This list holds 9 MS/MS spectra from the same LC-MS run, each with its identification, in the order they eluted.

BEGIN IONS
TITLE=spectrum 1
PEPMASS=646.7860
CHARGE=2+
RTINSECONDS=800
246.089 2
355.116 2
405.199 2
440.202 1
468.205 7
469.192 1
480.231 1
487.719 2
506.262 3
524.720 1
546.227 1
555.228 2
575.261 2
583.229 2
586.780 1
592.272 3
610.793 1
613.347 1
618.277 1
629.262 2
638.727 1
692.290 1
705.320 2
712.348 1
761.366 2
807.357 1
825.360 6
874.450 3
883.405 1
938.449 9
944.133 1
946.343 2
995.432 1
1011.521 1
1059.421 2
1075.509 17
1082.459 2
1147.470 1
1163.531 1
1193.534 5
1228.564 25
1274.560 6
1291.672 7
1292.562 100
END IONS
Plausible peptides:
  GC(cam)HLDSEM(ox)ISK (confidence 99%)
Matched intensity: 66% | Bond coverage: 7 of 10 | Protein: Hydrogenase accessory protein HypB (Fjoh_3904, A5FD02) | Precursor neutral mass: 1291.557 Da
Peak annotations: {"355.116": "b3", "468.205": "b4", "583.229": "b5", "618.277": "y10++", "761.366": "y7-CH4SO", "807.357": "y7-H2O", "825.360": "y7", "874.450": "y8-CH4SO", "938.449": "y8", "946.343": "b8", "1059.421": "b9", "1075.509": "y9", "1082.459": "b10-CH4SO", "1292.562": "parent"}

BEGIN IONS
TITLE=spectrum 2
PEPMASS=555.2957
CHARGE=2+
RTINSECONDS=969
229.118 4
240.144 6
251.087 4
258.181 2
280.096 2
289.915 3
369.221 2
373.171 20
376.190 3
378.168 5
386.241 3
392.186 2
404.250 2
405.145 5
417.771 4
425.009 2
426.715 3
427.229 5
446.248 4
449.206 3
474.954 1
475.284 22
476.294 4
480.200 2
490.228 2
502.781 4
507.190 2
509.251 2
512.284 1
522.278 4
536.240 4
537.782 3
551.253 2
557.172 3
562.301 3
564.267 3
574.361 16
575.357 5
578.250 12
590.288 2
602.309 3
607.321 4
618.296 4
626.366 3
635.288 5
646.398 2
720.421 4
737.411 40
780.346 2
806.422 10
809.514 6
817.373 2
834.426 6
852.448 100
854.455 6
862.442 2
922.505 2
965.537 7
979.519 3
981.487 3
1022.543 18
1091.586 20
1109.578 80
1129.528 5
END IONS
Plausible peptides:
  SGIDYVAEKK (confidence 99%)
Matched intensity: 65% | Bond coverage: 7 of 9 | Protein: Ankyrin (Fjoh_0897, A5FLI9) | Precursor neutral mass: 1108.577 Da
Peak annotations: {"229.118": "internal-ID", "258.181": "y2-NH3", "373.171": "b4", "378.168": "internal-DYV", "386.241": "y3-H2O", "404.250": "y3", "449.206": "internal-GIDY", "475.284": "y4", "502.781": "y9-H2O++", "536.240": "b5", "574.361": "y5", "737.411": "y6", "817.373": "b8-H2O", "834.426": "y7-H2O", "852.448": "y7", "965.537": "y8", "1022.543": "y9", "1109.578": "parent"}

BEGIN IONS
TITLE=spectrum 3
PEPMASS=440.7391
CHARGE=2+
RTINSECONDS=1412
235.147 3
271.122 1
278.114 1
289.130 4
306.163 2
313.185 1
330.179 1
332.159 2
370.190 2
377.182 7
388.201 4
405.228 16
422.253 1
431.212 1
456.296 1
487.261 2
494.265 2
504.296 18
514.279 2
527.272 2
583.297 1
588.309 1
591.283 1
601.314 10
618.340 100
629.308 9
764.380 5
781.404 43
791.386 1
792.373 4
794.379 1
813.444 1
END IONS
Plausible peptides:
  VYNVVMR (confidence 99%)
Matched intensity: 86% | Bond coverage: 5 of 6 | Protein: Sugar transporter (BKM63_03100, A0A1J7BX49) | Precursor neutral mass: 879.464 Da
Peak annotations: {"235.147": "a2", "278.114": "internal-YN", "289.130": "y2-NH3", "306.163": "y2", "313.185": "internal-NVV", "377.182": "b3", "388.201": "y3-NH3", "405.228": "y3", "504.296": "y4", "601.314": "y5-NH3", "618.340": "y5", "764.380": "y6-NH3", "781.404": "y6"}

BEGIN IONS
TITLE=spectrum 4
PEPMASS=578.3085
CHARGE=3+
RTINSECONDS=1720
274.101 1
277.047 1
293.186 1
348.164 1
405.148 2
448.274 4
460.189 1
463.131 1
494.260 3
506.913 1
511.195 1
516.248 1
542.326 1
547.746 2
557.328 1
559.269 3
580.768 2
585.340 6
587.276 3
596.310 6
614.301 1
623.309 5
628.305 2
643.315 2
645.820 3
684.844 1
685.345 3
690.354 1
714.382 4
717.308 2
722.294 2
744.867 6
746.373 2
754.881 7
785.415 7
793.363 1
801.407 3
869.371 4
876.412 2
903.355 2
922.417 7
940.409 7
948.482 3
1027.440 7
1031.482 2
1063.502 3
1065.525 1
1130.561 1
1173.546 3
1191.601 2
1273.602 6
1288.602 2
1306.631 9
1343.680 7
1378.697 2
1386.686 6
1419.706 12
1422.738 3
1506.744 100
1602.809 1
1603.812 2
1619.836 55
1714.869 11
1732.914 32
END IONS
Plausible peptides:
  ILSIDKDYAEHTLSK (confidence 99%)
Matched intensity: 70% | Bond coverage: 12 of 14 | Protein: ATP-dependent Clp protease ATP-binding subunit ClpX (clpX, A0A1J7BT48) | Precursor neutral mass: 1731.904 Da
Peak annotations: {"448.274": "y4", "542.326": "b5", "585.340": "y5", "596.310": "y10++", "643.315": "b11++", "684.844": "b12-H2O++", "685.345": "b12-NH3++", "714.382": "y6", "744.867": "y13-H2O++", "785.415": "y7", "801.407": "y14-H2O++", "948.482": "y8", "1063.502": "y9", "1130.561": "b10-H2O", "1191.601": "y10", "1288.602": "y11-H2O", "1306.631": "y11", "1386.686": "b12", "1419.706": "y12", "1506.744": "y13", "1602.809": "y14-NH3", "1603.812": "y14-NH3 isotope", "1619.836": "y14", "1732.914": "parent"}

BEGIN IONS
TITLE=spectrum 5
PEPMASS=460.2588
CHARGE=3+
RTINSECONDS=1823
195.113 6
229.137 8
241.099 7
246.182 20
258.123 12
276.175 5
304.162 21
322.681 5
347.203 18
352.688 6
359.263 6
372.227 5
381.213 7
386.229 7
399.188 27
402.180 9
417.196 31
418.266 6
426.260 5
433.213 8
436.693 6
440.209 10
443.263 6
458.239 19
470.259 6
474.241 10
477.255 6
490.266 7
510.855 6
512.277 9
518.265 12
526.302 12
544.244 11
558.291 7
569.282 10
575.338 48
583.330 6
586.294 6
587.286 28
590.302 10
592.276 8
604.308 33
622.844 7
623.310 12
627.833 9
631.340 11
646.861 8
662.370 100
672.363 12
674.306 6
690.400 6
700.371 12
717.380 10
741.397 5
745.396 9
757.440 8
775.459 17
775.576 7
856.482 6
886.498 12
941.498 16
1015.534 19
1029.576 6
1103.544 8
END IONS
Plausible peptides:
  AKFEQLSDTLVK (confidence 99%)
Matched intensity: 51% | Bond coverage: 6 of 11 | Protein: Chaperone protein DnaK (dnaK, A5FGL1) | Precursor neutral mass: 1377.755 Da
Peak annotations: {"246.182": "y2", "322.681": "y6-H2O++", "347.203": "b3", "359.263": "y3", "417.196": "internal-LSDT", "443.263": "y8-H2O++", "458.239": "b4-H2O", "558.291": "b10-H2O++", "575.338": "y5", "586.294": "b5-H2O", "587.286": "b5-NH3", "604.308": "b5", "662.370": "y6", "700.371": "b6-NH3", "717.380": "b6", "757.440": "y7-H2O", "775.459": "y7", "886.498": "y8-NH3", "1015.534": "y9-NH3"}

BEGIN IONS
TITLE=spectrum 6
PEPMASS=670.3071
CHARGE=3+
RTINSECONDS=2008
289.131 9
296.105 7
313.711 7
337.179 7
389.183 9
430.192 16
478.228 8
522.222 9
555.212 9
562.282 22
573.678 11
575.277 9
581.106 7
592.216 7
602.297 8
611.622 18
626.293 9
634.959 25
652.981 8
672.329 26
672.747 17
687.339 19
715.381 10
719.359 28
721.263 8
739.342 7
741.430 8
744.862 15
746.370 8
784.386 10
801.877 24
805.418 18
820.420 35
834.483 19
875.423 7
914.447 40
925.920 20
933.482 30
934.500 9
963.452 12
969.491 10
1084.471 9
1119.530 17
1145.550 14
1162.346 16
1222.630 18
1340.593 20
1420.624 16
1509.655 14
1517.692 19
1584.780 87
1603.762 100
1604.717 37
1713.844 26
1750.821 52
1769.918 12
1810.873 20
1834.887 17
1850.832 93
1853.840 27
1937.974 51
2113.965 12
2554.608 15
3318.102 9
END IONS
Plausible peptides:
  ASTFDNNYKYGEMLVEK (confidence 90%)
Matched intensity: 15% | Bond coverage: 6 of 16 | Protein: GTP cyclohydrolase 1 (folE, A5FHM7) | Precursor neutral mass: 2007.899 Da
Peak annotations: {"389.183": "b4-H2O", "522.222": "b5", "687.339": "y11++", "801.877": "y13++", "805.418": "y7", "875.423": "y14++", "925.920": "y15++", "1850.832": "y15"}

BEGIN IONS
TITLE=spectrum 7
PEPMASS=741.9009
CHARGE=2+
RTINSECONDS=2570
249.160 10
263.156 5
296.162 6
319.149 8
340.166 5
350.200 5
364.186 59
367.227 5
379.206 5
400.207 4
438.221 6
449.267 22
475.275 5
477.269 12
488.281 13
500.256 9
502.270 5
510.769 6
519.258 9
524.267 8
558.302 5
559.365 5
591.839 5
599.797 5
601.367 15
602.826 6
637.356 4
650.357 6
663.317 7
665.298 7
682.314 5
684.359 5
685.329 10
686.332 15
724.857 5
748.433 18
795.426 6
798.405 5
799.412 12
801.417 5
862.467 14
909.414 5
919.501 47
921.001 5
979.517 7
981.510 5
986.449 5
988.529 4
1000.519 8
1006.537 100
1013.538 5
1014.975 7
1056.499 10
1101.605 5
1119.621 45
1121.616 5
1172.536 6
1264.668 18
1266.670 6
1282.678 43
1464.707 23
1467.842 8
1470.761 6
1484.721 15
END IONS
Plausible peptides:
  TVYISGNFIAIER (confidence 99%)
Matched intensity: 52% | Bond coverage: 8 of 12 | Precursor neutral mass: 1481.787 Da
Peak annotations: {"364.186": "b3", "477.269": "b4", "488.281": "y4", "601.367": "y5", "748.433": "y6", "862.467": "y7", "919.501": "y8", "988.529": "y9-H2O", "1006.537": "y9", "1101.605": "y10-H2O", "1119.621": "y10", "1264.668": "y11-H2O", "1282.678": "y11"}

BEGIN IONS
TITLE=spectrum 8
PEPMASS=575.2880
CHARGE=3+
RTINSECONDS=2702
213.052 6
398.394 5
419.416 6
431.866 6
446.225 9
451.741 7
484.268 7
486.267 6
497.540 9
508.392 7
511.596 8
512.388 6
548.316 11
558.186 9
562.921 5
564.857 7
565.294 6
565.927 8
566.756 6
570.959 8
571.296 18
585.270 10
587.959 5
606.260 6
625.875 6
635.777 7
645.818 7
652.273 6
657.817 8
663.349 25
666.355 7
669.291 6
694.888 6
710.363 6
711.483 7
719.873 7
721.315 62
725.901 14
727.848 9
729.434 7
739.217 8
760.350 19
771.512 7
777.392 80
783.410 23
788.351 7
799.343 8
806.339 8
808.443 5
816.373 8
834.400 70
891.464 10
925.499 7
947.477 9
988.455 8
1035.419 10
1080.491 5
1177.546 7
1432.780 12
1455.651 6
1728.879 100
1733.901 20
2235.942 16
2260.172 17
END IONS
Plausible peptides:
  KTNFDDLINDYIPR (confidence 90%)
Matched intensity: 34% | Bond coverage: 5 of 13 | Protein: NTE family protein (SAMN05444388_10988, A0A1M5S1J3) | Precursor neutral mass: 1722.842 Da
Peak annotations: {"548.316": "y4", "663.349": "y5", "721.315": "b6", "760.350": "y6-NH3", "777.392": "y6", "816.373": "b7-H2O", "834.400": "b7", "947.477": "b8"}

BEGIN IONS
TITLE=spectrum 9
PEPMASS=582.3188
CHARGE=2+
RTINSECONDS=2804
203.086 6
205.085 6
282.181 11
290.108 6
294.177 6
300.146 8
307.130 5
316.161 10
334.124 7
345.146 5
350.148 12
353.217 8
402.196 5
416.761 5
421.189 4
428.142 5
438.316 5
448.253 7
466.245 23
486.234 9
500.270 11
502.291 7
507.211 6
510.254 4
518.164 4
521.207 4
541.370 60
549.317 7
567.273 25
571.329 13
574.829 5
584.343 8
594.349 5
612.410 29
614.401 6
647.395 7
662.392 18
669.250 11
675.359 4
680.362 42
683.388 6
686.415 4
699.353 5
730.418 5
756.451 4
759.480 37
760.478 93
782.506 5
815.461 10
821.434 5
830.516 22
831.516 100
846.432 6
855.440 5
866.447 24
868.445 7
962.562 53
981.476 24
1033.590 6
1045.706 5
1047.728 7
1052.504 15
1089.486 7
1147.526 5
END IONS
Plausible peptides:
  MAMAFAPLAIK (confidence 99%)
Matched intensity: 18% | Bond coverage: 5 of 10 | Protein: 3-phosphoshikimate 1-carboxyvinyltransferase (aroA, A0A1M5T8M1) | Precursor neutral mass: 1162.623 Da
Peak annotations: {"203.086": "b2", "334.124": "b3", "541.370": "y5", "612.410": "y6", "759.480": "y7", "830.516": "y8"}

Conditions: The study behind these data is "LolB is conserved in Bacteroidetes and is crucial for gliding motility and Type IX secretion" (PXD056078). In terms of species, the sample is from Flavobacterium johnsoniae. Proteolysis: trypsin. The experiment used timsTOF Pro as its mass spectrometer.